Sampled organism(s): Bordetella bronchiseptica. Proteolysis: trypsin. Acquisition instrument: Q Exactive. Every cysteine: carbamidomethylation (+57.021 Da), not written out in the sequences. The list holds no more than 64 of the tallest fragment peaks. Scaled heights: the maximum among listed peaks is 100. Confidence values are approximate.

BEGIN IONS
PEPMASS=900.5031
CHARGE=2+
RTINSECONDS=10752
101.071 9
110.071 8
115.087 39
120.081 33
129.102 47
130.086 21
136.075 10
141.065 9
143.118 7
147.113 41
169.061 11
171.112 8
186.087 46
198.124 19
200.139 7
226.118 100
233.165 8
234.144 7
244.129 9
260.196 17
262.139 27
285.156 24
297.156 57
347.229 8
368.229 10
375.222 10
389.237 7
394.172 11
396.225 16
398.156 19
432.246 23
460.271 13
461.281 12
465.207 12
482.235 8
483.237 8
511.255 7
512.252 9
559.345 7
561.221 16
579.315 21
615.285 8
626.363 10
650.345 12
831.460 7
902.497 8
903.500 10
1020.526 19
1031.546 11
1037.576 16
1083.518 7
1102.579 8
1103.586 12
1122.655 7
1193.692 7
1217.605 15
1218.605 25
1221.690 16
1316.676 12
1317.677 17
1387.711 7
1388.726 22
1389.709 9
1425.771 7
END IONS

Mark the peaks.
y1 +K at 147.113, y2 +D at 262.139, y3 +L at 375.222, y4 +G at 432.246, y5 +F at 579.315, y6 +A at 650.345, b5 at 626.363, b10 at 1037.576, b12 +LA at 1221.690, b14 +FG at 1425.771, y1-H2O at 129.102, y1-NH3 at 130.086, y2-H2O at 244.129, a12 at 1193.692, F immonium at 120.081

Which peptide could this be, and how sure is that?
RIINEPTAAALAFGLDK
Confidence: 99%

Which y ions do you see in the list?
y1, y2, y3, y4, y5 and y6.

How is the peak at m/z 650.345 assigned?
m/z 650.345: y6, the last 6 residues (AFGLDK), charge 1+.

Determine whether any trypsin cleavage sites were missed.
Count: 1. Location: after R1.

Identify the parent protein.
Chaperone protein DnaK (dnaK, Q7WGI4), residues 167 to 183.